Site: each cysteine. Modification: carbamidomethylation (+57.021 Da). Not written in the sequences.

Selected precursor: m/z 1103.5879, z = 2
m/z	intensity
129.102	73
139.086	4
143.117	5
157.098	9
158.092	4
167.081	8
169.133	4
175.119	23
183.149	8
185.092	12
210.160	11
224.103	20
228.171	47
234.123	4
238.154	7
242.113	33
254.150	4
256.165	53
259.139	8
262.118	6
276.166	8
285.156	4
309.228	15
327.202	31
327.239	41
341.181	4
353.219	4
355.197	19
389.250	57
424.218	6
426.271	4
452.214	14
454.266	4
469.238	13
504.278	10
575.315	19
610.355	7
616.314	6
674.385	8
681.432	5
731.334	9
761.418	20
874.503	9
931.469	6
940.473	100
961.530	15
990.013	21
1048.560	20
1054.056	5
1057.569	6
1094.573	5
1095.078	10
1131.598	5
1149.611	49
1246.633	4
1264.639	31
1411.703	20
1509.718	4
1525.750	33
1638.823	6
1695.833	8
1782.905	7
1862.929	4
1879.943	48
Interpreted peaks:
175.119	y1
276.166	y2
389.250	y3
504.278	y4
575.315	y5
674.385	y6
761.418	y7
874.503	y8
961.530	y9
1048.560	y10
1149.611	y11
1264.639	y12
1411.703	y13
1525.750	y14
1638.823	y15
1879.943	y18
940.473	y18^2
990.013	y19^2
1054.056	y20^2
228.171	b2
327.239	b3
681.432	b7
1057.569	b10
158.092	y1-NH3
259.139	y2-NH3
1131.598	y11-H2O
1246.633	y12-H2O
1862.929	y18-NH3
931.469	y18-H2O^2
210.160	b2-H2O
309.228	b3-H2O
1095.078	prec-NH3^2
157.098	PS-CO internal
167.081	PS-H2O internal
185.092	PS internal
224.103	PSG-H2O internal
234.123	NF-CO internal
242.113	PSG internal
262.118	NF internal
285.156	GIN internal
341.181	VPSG internal
355.197	PSGI internal
469.238	PSGIN internal
616.314	PSGINF internal
Candidate: VKVPSGINFDTSSLSVADLTR [0.99]
Precursor error: -1.3 ppm; Matched intensity: 75%; Cleavages seen: 18 of 20; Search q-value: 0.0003; Protein match: Nuclear pore complex protein DDB_G0274915 (DDB_G0274915, Q555D2); Protein's organism: Dictyostelium discoideum; Order taken from the database: P4-G6

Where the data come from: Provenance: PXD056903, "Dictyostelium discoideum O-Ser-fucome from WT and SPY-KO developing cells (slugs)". The sample was obtained from Dictyostelium discoideum. O-fucosylated proteins of Dictyostelium discoideum slugs were captured by immunoprecipitation with anti-O-Ser-fucose antibodies. Wild-type AX3 was compared with a spy knockout lacking the O-fucosyltransferase, using three biological replicates with three technical replicates each. Conditions of this sample: strain: AX3; genotype: wild type; treatment: immunoprecipitation with anti-O-Ser-fucose antibody; extract: anti-FOS immunoprecipitate. The sample was digested using trypsin. The spectra come from Q Exactive Plus, and fragmentation was by HCD.